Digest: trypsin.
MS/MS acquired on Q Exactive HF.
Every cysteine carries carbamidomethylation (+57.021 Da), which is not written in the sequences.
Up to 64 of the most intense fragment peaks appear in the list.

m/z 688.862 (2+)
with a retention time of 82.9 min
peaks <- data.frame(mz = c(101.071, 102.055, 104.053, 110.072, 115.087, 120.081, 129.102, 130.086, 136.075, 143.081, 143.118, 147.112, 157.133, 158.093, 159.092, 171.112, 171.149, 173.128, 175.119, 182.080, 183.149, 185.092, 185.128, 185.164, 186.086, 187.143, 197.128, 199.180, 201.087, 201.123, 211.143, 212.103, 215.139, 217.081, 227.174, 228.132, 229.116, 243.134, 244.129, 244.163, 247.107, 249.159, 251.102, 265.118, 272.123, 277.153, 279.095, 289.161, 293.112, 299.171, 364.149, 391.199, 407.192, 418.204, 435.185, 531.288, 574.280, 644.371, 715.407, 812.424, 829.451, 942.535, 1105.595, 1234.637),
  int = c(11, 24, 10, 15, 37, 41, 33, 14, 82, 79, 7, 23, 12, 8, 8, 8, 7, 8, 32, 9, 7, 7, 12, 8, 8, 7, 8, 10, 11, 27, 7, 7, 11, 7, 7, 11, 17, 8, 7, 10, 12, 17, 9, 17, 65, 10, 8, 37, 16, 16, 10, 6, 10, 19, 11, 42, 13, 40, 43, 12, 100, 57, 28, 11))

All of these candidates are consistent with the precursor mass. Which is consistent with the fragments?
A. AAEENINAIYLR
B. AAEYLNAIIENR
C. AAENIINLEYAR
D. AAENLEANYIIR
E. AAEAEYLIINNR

B, namely AAEYLNAIIENR. A count of matched b and y ions gives 5 for A, 13 for B, 5 for C, 5 for D and 6 for E.

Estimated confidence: 0.99
Fragment assignments: 175.119 -> y1, 289.161 -> y2, 418.204 -> y3, 531.288 -> y4, 644.371 -> y5, 715.407 -> y6, 829.451 -> y7, 942.535 -> y8, 1105.595 -> y9, 1234.637 -> y10, 143.081 -> b2, 272.123 -> b3, 435.185 -> b4, 158.093 -> y1-NH3, 812.424 -> y7-NH3, 115.087 -> a2, 244.129 -> a3, 407.192 -> a4, 157.133 -> int AI-CO, 185.128 -> int AI, 186.086 -> int NA, 199.180 -> int II-CO, 201.087 -> int AE, 215.139 -> int IE-CO, 227.174 -> int II, 228.132 -> int LN, 243.134 -> int IE, 249.159 -> int YL-CO, 265.118 -> int EY-CO, 277.153 -> int YL, 293.112 -> int EY, 299.171 -> int LNA, 364.149 -> int AEY, 391.199 -> int YLN, 102.055 -> immonium E, 136.075 -> immonium Y